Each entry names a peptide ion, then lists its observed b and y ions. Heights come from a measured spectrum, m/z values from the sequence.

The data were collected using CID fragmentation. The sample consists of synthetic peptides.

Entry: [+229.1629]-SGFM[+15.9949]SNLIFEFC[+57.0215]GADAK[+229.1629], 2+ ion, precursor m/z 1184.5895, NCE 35
376.276,"0.111" y1;
447.313,"1.000" y2;
562.340,"0.111" y3;
690.398,"0.222" y5;
850.429,"0.222" y6;
982.487,"0.333" b7;
997.497,"0.556" y7;
1095.571,"0.444" b8;
1126.540,"0.333" y8;
1242.639,"0.111" b9;
1273.608,"0.889" y9;
1371.682,"0.333" b10;
1386.693,"0.333" y10;
1499.777,"0.111" y11;
1518.750,"0.111" b11;
1700.852,"0.111" y13;
1921.866,"0.444" b15

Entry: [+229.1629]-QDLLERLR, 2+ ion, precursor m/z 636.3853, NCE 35
288.203,"0.100" y2;
343.719,"0.010" y5++;
358.229,"0.090" b1;
400.261,"0.050" y6++;
444.304,"0.270" y3;
457.775,"0.030" y7++;
473.256,"1.000" b2;
492.787,"0.110" b6++;
549.329,"0.290" b7++;
573.347,"0.030" y4;
586.340,"0.200" b3;
686.431,"0.040" y5;
699.424,"0.070" b4;
799.515,"0.670" y6;
828.466,"0.300" b5;
914.542,"0.070" y7;
984.568,"0.070" b6;
1097.652,"0.120" b7

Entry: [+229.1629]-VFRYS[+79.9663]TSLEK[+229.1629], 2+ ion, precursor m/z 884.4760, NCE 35
329.239,"0.050" b1;
376.276,"0.580" y1;
476.307,"0.020" b2;
487.244,"0.090" y6++;
505.318,"0.210" y2;
532.262,"0.020" b6++;
568.776,"0.030" y7++;
575.778,"0.050" b7++;
618.402,"0.210" y3;
632.408,"0.200" b3;
696.842,"0.270" b9++;
705.434,"0.280" y4;
720.360,"0.060" y9++;
795.471,"0.220" b4;
806.482,"1.000" y5;
962.470,"0.030" b5;
973.480,"0.150" y6;
1063.517,"0.050" b6;
1136.544,"0.040" y7;
1150.550,"0.010" b7;
1263.634,"0.080" b8;
1292.645,"0.020" y8;
1392.676,"0.230" b9;
1439.713,"0.030" y9

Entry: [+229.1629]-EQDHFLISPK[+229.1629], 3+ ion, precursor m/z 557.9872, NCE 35
237.168,"0.010" y2++;
370.182,"0.150" b4++;
376.276,"0.200" y1;
443.716,"0.480" b5++;
467.302,"0.010" y6++;
473.328,"0.380" y2;
500.258,"1.000" b6++;
535.832,"0.020" y7++;
600.317,"0.300" b8++;
602.298,"0.030" b3;
673.445,"0.230" y4;
739.357,"0.070" b4;
786.529,"0.090" y5;
886.426,"0.010" b5

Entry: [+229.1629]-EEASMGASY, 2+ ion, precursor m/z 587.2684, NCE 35
182.081,"0.088" y1;
269.113,"0.456" y2;
340.150,"0.018" y3;
359.213,"0.053" b1;
397.172,"0.088" y4;
488.255,"0.158" b2;
528.212,"0.123" y5;
559.292,"0.211" b3;
615.244,"0.053" y6;
646.325,"0.140" b4;
777.365,"0.211" b5;
834.386,"0.105" b6;
905.424,"1.000" b7;
992.456,"0.228" b8

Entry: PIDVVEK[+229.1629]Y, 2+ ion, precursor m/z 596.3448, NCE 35
182.081,"0.026" y1;
211.144,"0.079" b2;
326.171,"0.290" b3;
384.229,"0.026" y4++;
425.239,"0.566" b4;
433.763,"0.053" y5++;
491.276,"0.013" y6++;
505.808,"1.000" b7++;
524.308,"0.342" b5;
539.339,"0.303" y2;
547.818,"0.039" y7++;
653.350,"0.158" b6;
668.382,"0.671" y3;
767.450,"0.526" y4;
866.518,"0.105" y5;
981.545,"0.316" y6

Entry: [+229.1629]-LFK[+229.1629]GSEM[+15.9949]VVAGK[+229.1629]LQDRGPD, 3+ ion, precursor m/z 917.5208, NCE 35
343.254,"0.085" b1;
344.156,"0.021" y6++;
400.698,"0.021" y7++;
424.294,"0.021" b3++;
444.220,"0.873" y4;
452.805,"0.021" b4++;
490.323,"0.064" b2;
496.321,"0.043" b5++;
559.247,"0.128" y5;
560.842,"0.213" b6++;
579.327,"0.043" y8++;
607.838,"0.085" y9++;
634.360,"0.106" b7++;
643.357,"0.192" y10++;
683.894,"0.170" b8++;
687.306,"0.128" y6;
692.891,"0.170" y11++;
733.428,"0.255" b9++;
742.425,"0.128" y12++;
768.947,"0.170" b10++;
797.457,"0.064" b11++;
800.390,"1.000" y7;
815.943,"0.170" y13++;
847.581,"0.234" b3;
904.602,"0.043" b4;
952.491,"0.149" y16++;
976.086,"0.192" b12++;
991.634,"0.043" b5;
1032.628,"0.064" b13++;
1096.658,"0.149" b14++;
1120.677,"0.298" b6;
1131.120,"0.106" y17++;
1154.171,"0.894" b15++;
1157.648,"0.064" y8;
1204.654,"0.277" y18++;
1214.669,"0.277" y9;
1232.222,"0.064" b16++;
1260.732,"0.149" b17++;
1267.712,"0.149" b7;
1285.706,"0.277" y10;
1366.781,"0.043" b8;
1384.775,"0.128" y11;
1465.849,"0.043" b9;
1483.843,"0.043" y12;
1536.886,"0.021" b10

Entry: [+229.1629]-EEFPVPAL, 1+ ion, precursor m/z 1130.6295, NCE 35
359.213,"0.040" b1;
488.255,"0.190" b2;
496.313,"0.010" y5;
635.324,"0.400" b3;
643.381,"0.020" y6;
732.377,"0.230" b4;
831.445,"1.000" b5;
928.498,"0.020" b6;
999.535,"0.240" b7